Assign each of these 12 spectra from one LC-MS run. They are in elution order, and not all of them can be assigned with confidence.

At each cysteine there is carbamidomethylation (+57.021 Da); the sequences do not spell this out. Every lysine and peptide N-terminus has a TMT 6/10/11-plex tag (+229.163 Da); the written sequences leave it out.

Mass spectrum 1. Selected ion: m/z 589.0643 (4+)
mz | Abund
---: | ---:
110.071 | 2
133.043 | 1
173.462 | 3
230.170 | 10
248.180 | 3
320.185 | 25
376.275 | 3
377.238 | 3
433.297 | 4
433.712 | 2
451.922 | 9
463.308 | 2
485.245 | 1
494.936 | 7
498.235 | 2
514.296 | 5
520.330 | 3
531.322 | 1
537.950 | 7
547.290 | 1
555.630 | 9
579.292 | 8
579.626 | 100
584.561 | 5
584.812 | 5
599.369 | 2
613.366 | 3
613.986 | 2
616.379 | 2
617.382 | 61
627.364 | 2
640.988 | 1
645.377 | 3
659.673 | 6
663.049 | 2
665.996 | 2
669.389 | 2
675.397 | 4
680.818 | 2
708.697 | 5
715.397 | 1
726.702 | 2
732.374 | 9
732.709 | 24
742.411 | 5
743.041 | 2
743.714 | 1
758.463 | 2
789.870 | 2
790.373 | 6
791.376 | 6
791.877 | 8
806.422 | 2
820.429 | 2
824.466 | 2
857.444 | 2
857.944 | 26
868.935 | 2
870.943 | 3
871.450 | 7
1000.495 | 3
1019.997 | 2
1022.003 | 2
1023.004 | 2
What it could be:
  FHVEEEGKGQDPSGK with a sodium ion in place of a proton (+21.982 Da); the site is not settled [90%]
Explained peaks: 376.275 (y_1); 433.297 (y_2); 520.330 (y_3); 617.382 (y_4); 451.922 (y_9+++); 494.936 (y_10+++); 806.422 (y_11++); 537.950 (y_11+++); 870.943 (y_12++); 613.986 (y_13+++); 659.673 (y_14+++); 377.238 (b_1); 514.296 (b_2); 613.366 (b_3); 742.411 (b_4); 871.450 (b_5); 1000.495 (b_6); 868.935 (b_11++); 579.626 (b_11+++); 640.988 (b_13+++); 599.369 (y_4-H2O); 584.561 (precursor-H2O++++); 584.812 (precursor-NH3++++); 110.071 (immonium H); 230.170 (cleaved tag)

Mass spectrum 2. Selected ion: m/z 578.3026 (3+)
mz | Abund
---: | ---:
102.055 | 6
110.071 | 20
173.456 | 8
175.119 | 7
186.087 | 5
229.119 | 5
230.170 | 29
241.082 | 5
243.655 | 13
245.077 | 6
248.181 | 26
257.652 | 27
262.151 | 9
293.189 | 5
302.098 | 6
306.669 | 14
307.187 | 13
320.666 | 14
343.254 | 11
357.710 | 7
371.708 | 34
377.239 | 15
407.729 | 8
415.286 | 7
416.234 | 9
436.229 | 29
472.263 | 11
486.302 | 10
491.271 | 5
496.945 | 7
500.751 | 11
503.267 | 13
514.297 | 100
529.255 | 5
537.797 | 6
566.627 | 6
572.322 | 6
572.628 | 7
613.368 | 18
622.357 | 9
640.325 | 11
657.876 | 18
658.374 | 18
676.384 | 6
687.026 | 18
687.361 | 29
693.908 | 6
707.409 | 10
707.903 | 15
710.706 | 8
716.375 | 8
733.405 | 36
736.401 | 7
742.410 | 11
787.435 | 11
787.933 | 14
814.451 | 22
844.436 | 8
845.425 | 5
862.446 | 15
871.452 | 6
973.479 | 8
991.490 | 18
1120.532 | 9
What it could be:
  FHVEEEGKGQD [99%]
Bond coverage: 8 of 10
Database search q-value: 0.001
Order not shown by the fragments: K8-G9, Q10-D11
Explained peaks: 676.384 (y_4); 733.405 (y_5); 862.446 (y_6); 991.490 (y_7); 1120.532 (y_8); 377.239 (b_1); 514.297 (b_2); 257.652 (b_2++); 613.368 (b_3); 307.187 (b_3++); 742.410 (b_4); 371.708 (b_4++); 871.452 (b_5); 436.229 (b_5++); 500.751 (b_6++); 736.401 (b_9++); 245.077 (y_2-NH3); 302.098 (y_3-NH3); 658.374 (y_4-H2O); 716.375 (y_5-NH3); 844.436 (y_6-H2O); 845.425 (y_6-NH3); 973.479 (y_7-H2O); 486.302 (a_2); 572.628 (precursor-NH3+++); 186.087 (internal GQ); 229.119 (internal VE); 415.286 (internal GK); 102.055 (immonium E); 110.071 (immonium H); 230.170 (cleaved tag)

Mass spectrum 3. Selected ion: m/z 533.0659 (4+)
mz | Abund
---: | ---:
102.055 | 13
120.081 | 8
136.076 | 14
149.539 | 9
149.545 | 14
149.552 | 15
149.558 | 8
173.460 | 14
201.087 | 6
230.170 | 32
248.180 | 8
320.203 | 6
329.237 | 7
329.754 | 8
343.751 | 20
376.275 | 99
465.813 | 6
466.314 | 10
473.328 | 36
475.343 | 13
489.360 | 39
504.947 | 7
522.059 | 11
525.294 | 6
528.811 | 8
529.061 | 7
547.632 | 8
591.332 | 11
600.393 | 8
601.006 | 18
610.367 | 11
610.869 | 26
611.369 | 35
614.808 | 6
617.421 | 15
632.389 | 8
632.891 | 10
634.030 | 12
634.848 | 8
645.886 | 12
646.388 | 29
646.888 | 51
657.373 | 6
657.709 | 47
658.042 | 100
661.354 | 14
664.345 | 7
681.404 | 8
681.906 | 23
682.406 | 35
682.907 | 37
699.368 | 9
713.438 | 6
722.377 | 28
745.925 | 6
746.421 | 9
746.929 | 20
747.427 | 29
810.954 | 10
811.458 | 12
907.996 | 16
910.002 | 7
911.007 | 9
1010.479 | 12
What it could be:
  VKPFMTGAAEQIK, carrying a sodium ion in place of a proton (+21.982 Da) at an undetermined site [90%]
Explained peaks: 376.275 (y_1); 489.360 (y_2); 617.421 (y_3); 722.377 (y_11++); 601.006 (y_12+++); 329.237 (b_1); 343.751 (b_2++); 465.813 (b_4++); 610.367 (b_7++); 645.886 (b_8++); 681.404 (b_9++); 600.393 (y_3-NH3); 528.811 (precursor-NH3++++); 120.081 (immonium F); 230.170 (cleaved tag); 529.061 (precursor-NH3++++ isotope)

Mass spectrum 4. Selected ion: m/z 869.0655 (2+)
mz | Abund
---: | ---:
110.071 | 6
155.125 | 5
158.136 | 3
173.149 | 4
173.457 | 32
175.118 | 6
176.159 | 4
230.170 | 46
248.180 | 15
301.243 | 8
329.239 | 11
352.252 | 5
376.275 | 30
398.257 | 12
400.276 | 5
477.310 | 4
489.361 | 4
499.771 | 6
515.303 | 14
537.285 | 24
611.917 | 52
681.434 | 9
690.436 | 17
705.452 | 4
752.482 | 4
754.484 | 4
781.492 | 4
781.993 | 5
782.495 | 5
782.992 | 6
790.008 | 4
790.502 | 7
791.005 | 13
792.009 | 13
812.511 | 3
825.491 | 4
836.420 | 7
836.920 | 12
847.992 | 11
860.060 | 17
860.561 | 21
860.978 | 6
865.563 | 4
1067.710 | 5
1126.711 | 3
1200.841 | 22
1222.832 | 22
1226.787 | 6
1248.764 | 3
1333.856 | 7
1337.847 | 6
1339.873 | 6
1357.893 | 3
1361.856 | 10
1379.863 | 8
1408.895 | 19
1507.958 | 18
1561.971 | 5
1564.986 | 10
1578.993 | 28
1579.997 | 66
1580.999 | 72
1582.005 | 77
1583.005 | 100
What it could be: unassigned

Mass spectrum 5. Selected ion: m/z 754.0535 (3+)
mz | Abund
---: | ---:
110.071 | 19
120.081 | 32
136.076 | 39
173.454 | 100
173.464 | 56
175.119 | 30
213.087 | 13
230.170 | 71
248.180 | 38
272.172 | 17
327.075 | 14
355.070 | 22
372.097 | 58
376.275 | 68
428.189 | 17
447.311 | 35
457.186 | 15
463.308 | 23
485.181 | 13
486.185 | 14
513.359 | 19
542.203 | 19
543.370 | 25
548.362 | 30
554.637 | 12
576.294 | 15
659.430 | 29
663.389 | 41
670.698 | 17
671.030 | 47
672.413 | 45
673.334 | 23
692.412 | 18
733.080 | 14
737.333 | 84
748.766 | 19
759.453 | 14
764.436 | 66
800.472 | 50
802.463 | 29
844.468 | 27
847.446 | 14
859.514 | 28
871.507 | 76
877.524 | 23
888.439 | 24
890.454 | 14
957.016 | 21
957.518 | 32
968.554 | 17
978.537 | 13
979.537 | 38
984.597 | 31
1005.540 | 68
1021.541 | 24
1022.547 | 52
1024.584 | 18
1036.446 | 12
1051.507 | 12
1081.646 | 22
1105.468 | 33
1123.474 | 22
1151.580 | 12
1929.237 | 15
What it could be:
  M(+15.99)SASDPN(+0.98)SSIFLTDTAK [95%]
Bond coverage: 10 of 16
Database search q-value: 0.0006
Order not shown by the fragments: M1-D5, P6-S8
Explained peaks: 376.275 (y_1); 447.311 (y_2); 548.362 (y_3); 663.389 (y_4); 764.436 (y_5); 877.524 (y_6); 1024.584 (y_7); 737.333 (b_5); 1036.446 (b_8); 1123.474 (b_9); 859.514 (y_6-H2O); 890.454 (y_15-NH3++); 673.334 (b_5-CH4SO); 1105.468 (b_9-H2O); 120.081 (immonium F); 230.170 (cleaved tag)

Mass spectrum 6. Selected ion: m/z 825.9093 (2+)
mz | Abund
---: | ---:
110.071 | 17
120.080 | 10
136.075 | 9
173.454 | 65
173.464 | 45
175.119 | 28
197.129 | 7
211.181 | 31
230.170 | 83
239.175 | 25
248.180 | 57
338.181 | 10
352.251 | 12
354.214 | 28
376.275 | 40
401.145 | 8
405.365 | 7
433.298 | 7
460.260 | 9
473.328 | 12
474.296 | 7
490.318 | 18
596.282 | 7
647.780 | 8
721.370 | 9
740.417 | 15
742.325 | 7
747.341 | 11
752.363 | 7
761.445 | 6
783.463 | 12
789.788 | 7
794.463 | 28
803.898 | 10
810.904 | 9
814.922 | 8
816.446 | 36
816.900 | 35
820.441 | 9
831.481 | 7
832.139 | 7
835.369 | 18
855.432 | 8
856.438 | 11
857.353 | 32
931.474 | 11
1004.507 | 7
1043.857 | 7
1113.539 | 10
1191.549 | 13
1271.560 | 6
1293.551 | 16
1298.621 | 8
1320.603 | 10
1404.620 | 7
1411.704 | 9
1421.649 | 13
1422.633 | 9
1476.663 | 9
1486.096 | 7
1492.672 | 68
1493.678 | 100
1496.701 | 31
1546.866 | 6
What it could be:
  TEMEDLMSSK, carrying a sodium ion in place of a proton (+21.982 Da) at an undetermined site [90%]
Explained peaks: 376.275 (y_1); 794.463 (y_5); 931.474 (y_6); 1191.549 (y_8); 596.282 (y_8++); 1320.603 (y_9); 460.260 (b_2); 857.353 (b_5); 816.900 (precursor-H2O++); 230.170 (cleaved tag)

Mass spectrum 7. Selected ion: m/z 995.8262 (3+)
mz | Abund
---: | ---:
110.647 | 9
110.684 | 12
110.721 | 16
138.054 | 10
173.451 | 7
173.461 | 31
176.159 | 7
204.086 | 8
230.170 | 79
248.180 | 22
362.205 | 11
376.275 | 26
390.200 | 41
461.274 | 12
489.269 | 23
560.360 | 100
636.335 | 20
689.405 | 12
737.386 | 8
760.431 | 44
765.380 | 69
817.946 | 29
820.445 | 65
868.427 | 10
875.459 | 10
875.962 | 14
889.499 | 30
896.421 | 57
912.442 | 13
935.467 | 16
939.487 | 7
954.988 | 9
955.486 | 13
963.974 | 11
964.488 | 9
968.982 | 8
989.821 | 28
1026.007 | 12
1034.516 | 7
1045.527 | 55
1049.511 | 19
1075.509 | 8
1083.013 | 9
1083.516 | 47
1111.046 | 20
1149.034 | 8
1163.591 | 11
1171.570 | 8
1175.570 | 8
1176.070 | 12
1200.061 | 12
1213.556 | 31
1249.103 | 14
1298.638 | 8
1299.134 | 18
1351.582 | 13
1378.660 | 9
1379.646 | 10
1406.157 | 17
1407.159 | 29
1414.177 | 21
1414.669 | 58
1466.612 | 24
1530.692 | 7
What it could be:
  CVFEMPNEN(+0.98)DKLNDMEPSK [85%]
  CVFEMPN(+0.98)ENDKLNDMEPSK [10%]
Bond coverage: 15 of 18
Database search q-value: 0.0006
Order not shown by the fragments: P6-E8, P17-S18
Explained peaks, assuming the first: 376.275 (y_1); 560.360 (y_3); 689.405 (y_4); 820.445 (y_5); 935.467 (y_6); 1049.511 (y_7); 760.431 (y_9++); 817.946 (y_10++); 875.459 (y_11++); 1045.527 (y_14++); 1111.046 (y_15++); 1175.570 (y_16++); 1249.103 (y_17++); 1298.638 (y_18++); 390.200 (b_1); 489.269 (b_2); 636.335 (b_3); 765.380 (b_4); 896.421 (b_5); 1351.582 (b_9); 1466.612 (b_10); 912.442 (b_11++); 968.982 (b_12++); 1026.007 (b_13++); 1083.516 (b_14++); 1149.034 (b_15++); 1213.556 (b_16++); 362.205 (a_1); 461.274 (a_2); 737.386 (a_4); 868.427 (a_5); 989.821 (precursor-H2O+++); 230.170 (cleaved tag); 875.962 (y_11++ isotope); 1176.070 (y_16++ isotope); 1299.134 (y_18++ isotope)

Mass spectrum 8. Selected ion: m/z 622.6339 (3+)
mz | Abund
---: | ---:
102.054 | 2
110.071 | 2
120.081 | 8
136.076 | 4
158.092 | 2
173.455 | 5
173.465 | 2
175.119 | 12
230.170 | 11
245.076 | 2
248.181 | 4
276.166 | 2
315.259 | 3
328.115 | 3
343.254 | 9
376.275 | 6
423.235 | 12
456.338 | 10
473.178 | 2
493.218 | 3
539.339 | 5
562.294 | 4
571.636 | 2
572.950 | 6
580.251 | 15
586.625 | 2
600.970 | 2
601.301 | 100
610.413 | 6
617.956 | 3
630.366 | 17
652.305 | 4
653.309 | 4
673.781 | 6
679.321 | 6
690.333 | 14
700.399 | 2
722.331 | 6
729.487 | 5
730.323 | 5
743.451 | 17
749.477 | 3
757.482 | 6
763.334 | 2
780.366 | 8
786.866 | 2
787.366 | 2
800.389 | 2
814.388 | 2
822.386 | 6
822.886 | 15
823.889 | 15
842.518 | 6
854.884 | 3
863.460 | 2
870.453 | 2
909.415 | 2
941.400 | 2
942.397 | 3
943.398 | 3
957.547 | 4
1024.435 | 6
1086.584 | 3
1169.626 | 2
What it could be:
  IIPGFM(+15.99)CQGGDFTR and a sodium ion in place of a proton (+21.982 Da), position not fixed by the fragments [90%]
Explained peaks: 175.119 (y_1); 276.166 (y_2); 423.235 (y_3); 343.254 (b_1); 456.338 (b_2); 610.413 (b_4); 757.482 (b_5); 158.092 (y_1-NH3); 473.178 (y_8-NH3++); 315.259 (a_1); 729.487 (a_5); 601.301 (precursor-CH4SO+++); 120.081 (immonium F); 230.170 (cleaved tag)

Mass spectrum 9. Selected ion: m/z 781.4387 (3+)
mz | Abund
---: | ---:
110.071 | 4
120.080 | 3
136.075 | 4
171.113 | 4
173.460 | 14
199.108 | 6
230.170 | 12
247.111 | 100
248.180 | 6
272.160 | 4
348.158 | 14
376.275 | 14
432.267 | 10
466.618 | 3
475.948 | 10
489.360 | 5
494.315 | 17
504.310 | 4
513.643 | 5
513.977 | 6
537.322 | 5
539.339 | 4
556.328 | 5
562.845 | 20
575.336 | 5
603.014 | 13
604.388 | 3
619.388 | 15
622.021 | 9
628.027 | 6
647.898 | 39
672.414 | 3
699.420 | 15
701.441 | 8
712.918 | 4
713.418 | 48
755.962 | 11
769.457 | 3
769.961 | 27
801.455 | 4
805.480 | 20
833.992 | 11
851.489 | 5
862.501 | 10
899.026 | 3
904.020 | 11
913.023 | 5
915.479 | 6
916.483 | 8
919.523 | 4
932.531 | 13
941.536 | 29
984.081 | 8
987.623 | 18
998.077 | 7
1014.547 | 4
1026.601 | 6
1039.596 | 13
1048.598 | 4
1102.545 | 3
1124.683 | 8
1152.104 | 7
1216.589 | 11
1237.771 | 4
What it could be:
  KTLADHLGMIAGGTGITPM [99%]
Bond coverage: 13 of 18
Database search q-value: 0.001
Order not shown by the fragments: K1-D5, P18-M19
Explained peaks: 247.111 (y_2); 348.158 (y_3); 987.623 (b_5); 494.315 (b_5++); 1124.683 (b_6); 562.845 (b_6++); 1237.771 (b_7); 619.388 (b_7++); 647.898 (b_8++); 713.418 (b_9++); 769.961 (b_10++); 805.480 (b_11++); 833.992 (b_12++); 862.501 (b_13++); 913.023 (b_14++); 941.536 (b_15++); 998.077 (b_16++); 1048.598 (b_17++); 904.020 (b_14-H2O++); 932.531 (b_15-H2O++); 1039.596 (b_17-H2O++); 171.113 (internal LG); 199.108 (internal TP); 272.160 (internal TGI); 110.071 (immonium H); 230.170 (cleaved tag)

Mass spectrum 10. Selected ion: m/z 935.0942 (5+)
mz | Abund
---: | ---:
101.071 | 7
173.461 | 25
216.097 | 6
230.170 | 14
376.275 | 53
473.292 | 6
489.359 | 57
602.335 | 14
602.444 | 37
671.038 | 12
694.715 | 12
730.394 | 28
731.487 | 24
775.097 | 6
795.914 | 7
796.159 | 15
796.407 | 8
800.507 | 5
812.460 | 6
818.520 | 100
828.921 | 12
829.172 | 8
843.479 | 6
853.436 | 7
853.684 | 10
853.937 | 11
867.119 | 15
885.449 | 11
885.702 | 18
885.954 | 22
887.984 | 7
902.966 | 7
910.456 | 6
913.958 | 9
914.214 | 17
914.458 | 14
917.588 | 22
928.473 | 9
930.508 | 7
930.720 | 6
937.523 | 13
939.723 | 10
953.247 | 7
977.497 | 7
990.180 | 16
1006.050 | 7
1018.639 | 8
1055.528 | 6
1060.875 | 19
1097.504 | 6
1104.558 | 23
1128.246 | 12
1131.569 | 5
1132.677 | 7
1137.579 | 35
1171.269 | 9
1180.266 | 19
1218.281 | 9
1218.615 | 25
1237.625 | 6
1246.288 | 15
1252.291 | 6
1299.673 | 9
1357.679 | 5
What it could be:
  ATAEQISSQTGNKVHAIQCDVRDPDMVQNTVSELIK selected as M+1 [45%]
  ATAEQISSQTGNKVHAIQCDVRDPDMVQ(+0.98)NTVSELIK [15%]
  ATAEQISSQTGNKVHAIQCDVRDPDMVQN(+0.98)TVSELIK [10%]
  ATAEQISSQTGNKVHAIQCDVR(+0.98)DPDMVQNTVSELIK [5%]
Explained peaks, assuming the first: 376.275 (y_1); 489.359 (y_2); 602.444 (y_3); 731.487 (y_4); 818.520 (y_5); 917.588 (y_6); 1018.639 (y_7); 1132.677 (y_8); 473.292 (b_3); 602.335 (b_4); 730.394 (b_5); 843.479 (b_6); 930.508 (b_7); 887.984 (b_13++); 937.523 (b_14++); 1006.050 (b_15++); 671.038 (b_15+++); 694.715 (b_16+++); 775.097 (b_18+++); 1299.673 (b_20++); 990.180 (b_23+++); 1060.875 (b_25+++); 1104.558 (b_26+++); 1137.579 (b_27+++); 1180.266 (b_28+++); 1218.281 (b_29+++); 800.507 (y_5-H2O); 216.097 (internal SQ); 101.071 (immonium Q); 230.170 (cleaved tag); 1218.615 (b_29+++ isotope)

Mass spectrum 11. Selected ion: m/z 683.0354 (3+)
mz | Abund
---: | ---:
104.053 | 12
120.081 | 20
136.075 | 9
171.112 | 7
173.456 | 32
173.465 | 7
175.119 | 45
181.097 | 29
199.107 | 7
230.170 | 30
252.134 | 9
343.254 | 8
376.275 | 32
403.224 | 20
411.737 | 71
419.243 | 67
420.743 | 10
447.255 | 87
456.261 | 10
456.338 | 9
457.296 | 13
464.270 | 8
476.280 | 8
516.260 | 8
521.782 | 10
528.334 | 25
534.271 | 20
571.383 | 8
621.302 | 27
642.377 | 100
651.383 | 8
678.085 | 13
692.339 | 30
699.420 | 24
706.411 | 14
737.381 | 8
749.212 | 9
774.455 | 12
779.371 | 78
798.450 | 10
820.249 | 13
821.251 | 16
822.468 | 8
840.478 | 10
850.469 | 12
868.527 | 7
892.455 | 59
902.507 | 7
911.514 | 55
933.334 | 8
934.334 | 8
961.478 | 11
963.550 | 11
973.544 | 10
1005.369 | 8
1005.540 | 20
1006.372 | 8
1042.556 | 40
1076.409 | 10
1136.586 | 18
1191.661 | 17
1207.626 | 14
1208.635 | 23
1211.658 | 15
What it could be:
  NIANPTAMLLSASN(+0.98)MLR [98%]
Bond coverage: 13 of 16
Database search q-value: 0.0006
Order not shown by the fragments: N1-I2, P5-T6, M15-L16
Explained peaks: 175.119 (y_1); 419.243 (y_3); 534.271 (y_4); 621.302 (y_5); 692.339 (y_6); 779.371 (y_7); 892.455 (y_8); 1005.540 (y_9); 1136.586 (y_10); 1207.626 (y_11); 457.296 (b_2); 528.334 (b_3); 642.377 (b_4); 840.478 (b_6); 911.514 (b_7); 1042.556 (b_8); 516.260 (y_4-H2O); 822.468 (b_6-H2O); 171.112 (internal PT-CO); 181.097 (internal PT-H2O); 199.107 (internal PT); 104.053 (immonium M); 230.170 (cleaved tag)

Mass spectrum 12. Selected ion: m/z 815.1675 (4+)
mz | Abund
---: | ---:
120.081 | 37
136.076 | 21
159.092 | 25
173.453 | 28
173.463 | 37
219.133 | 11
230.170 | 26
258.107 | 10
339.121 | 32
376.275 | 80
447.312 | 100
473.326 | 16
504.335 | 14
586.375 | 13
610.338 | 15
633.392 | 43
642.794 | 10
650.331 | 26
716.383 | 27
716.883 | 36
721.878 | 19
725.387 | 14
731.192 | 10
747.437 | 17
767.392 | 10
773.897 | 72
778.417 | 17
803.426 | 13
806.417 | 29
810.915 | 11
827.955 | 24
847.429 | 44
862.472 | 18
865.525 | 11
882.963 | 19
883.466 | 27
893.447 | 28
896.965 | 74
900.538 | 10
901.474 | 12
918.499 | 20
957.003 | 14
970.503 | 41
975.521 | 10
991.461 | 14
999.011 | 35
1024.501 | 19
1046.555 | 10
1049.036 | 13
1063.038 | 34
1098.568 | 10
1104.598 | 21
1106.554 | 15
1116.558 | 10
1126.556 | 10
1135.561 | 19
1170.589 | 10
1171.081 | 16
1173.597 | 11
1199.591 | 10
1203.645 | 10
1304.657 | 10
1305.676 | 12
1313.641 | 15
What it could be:
  SGPFGQIFRPDN(+0.98)FVFGQSGAGNNWAK [95%]
Bond coverage: 15 of 25
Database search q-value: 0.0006
Order not shown by the fragments: S1-Q6, I7-R9, P10-D11, G19-A20, G21-N22
Explained peaks: 376.275 (y_1); 447.312 (y_2); 633.392 (y_3); 747.437 (y_4); 918.499 (y_6); 1046.555 (y_8); 803.426 (b_6); 610.338 (b_9++); 716.383 (b_11++); 773.897 (b_12++); 847.429 (b_13++); 896.965 (b_14++); 970.503 (b_15++); 999.011 (b_16++); 1063.038 (b_17++); 1106.554 (b_18++); 1170.589 (b_20++); 901.474 (y_6-NH3); 1116.558 (y_9-NH3); 1126.556 (b_19-NH3++); 810.915 (precursor-NH3++++); 120.081 (immonium F); 159.092 (immonium W); 230.170 (cleaved tag); 716.883 (b_11++ isotope); 1171.081 (b_20++ isotope)

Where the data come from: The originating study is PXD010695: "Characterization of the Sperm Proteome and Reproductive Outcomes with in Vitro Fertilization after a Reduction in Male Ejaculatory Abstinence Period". Sample origin: Homo sapiens. The sample: material: sperm from semen; clinical group: normal. For digestion, trypsin was used. MS instrument: Orbitrap Fusion | fragmentation: HCD.